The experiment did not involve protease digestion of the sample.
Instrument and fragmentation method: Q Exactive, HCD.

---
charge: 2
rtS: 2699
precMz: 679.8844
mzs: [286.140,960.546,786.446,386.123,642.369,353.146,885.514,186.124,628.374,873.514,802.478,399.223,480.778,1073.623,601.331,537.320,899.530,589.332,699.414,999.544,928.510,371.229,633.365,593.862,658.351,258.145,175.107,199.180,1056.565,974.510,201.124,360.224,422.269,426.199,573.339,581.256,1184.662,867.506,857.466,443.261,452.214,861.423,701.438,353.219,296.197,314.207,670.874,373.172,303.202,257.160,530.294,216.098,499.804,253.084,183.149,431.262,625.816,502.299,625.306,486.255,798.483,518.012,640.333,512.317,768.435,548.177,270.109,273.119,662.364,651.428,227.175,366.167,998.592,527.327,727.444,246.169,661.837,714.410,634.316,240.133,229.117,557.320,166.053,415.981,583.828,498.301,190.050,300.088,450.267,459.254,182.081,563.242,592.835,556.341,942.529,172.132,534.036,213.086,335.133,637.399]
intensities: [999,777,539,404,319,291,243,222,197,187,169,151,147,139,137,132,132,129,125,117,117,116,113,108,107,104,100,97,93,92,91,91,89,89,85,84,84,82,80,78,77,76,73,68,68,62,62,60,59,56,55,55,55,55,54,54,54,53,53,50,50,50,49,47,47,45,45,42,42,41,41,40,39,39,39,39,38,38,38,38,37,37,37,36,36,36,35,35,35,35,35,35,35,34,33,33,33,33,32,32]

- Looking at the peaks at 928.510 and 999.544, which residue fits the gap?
  Gap of 71.034 observed, consistent with residue mass 71.037 for alanine (A).

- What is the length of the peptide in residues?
  Peptide length = 15 residues.

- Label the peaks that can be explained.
  175.107 is y2 | 186.124 is int(GK) | 199.180 is int(LI-CO) | 201.124 is int(IS) | 227.175 is int(LI) | 229.117 is int(DL) | 257.160 is int(AGK) | 258.145 is a3 | 286.140 is b3 | 296.197 is int(LIS-H2O) | 303.202 is y3 | 314.207 is int(LIS) | 360.224 is y4 | 371.229 is a4 | 399.223 is b4 | 431.262 is y5 | 480.778 is y11 2+ | 486.255 is b5 | 502.299 is y6 | 537.320 is y12 2+ | 573.339 is y7 | 583.828 is b13-H2O 2+ | 592.835 is b13 2+ | 593.862 is y13 2+ | 633.365 is b14-H2O 2+ | 640.333 is b7-H2O | 642.369 is b14 2+ | 670.874 is precursor-H2O 2+ | 701.438 is y8 | 768.435 is b8-H2O | 802.478 is y9 | 857.466 is b9 | 873.514 is y10 | 928.510 is b10 | 942.529 is y11-H2O | 960.546 is y11 | 999.544 is b11 | 1056.565 is b12 | 1073.623 is y12 | 1184.662 is b13

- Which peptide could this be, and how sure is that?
  #1 GDLISATKAAAGKVG [confident, 99%]

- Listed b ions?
  b3, b4, b5, b9, b10, b11, b12, b13 and b14.

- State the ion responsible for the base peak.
  m/z 286.140 corresponds to b3, i.e. the first 3 residues (GDL), charge 1+.